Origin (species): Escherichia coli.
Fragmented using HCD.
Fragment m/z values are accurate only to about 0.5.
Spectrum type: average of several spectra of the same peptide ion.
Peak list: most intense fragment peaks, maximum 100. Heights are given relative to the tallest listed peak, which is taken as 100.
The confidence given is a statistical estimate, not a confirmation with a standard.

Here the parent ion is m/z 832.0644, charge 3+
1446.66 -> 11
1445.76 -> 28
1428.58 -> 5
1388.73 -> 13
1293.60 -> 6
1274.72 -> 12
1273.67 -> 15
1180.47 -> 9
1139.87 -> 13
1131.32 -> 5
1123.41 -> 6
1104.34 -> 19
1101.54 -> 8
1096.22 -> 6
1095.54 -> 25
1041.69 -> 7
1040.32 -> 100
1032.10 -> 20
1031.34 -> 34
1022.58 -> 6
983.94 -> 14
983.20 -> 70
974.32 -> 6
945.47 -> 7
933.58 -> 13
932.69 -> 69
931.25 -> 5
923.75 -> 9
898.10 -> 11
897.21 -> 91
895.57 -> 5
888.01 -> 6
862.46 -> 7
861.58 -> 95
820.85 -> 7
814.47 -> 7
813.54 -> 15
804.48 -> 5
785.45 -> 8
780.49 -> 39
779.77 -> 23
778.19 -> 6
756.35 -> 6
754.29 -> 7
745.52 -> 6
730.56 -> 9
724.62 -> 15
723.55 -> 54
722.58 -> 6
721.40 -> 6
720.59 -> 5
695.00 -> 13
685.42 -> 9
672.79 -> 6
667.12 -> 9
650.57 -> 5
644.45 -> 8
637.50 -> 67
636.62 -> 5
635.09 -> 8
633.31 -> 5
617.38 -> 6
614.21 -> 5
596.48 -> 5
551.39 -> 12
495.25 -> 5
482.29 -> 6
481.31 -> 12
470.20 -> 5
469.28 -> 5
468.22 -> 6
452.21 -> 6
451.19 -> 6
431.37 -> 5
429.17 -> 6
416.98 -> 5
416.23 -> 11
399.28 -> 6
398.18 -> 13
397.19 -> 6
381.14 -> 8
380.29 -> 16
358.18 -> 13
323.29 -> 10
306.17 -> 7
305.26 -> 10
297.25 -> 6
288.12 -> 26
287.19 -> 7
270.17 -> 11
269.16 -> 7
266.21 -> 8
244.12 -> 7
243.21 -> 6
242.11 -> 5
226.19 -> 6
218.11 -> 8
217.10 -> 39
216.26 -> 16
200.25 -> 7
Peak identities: 217.10 -> b2 | 266.21 -> y2 | 270.17 -> b3-H2O | 288.12 -> b3 | 305.26 -> y3-H2O | 323.29 -> y3 | 380.29 -> y4 | 398.18 -> b4-H2O | 416.23 -> b4 | 481.31 -> y5 | 551.39 -> y10^2 | 637.50 -> y12^2 | 644.45 -> y6 | 695.00 -> y13^2 | 723.55 -> y14^2 | 745.52 -> y7 | 756.35 -> b8-NH3 | 779.77 -> y15^2 | 861.58 -> y16^2 | 888.01 -> y17-H2O^2 | 897.21 -> y17^2 | 932.69 -> y18^2 | 945.47 -> y9 | 983.20 -> y19^2 | 1040.32 -> y20^2 | 1101.54 -> y10 | 1104.34 -> y21^2 | 1139.87 -> y22^2 | 1273.67 -> y12 | 1274.72 -> y12 M+1 | 1388.73 -> y13 | 1445.76 -> y14 | 1446.66 -> y14 M+1
Ranked matches: {"TDAQNTAAYIGN(+0.98)GDRAETYTGGL(+6.02)K": 0.99}
PTMs: deamidation on N12 and a heavy SILAC label on L23 | Elemental formula: C98[13C]6H162N30O41 | Calculated monoisotopic mass: 2493.1715 Da | Intensity explained: 61% | From protein: Outer membrane porin C (ompC, P06996) | Residues: 224-247 | Residues whose order the peaks leave open: T1-D2, G13-D14, A16-E17, L23-K24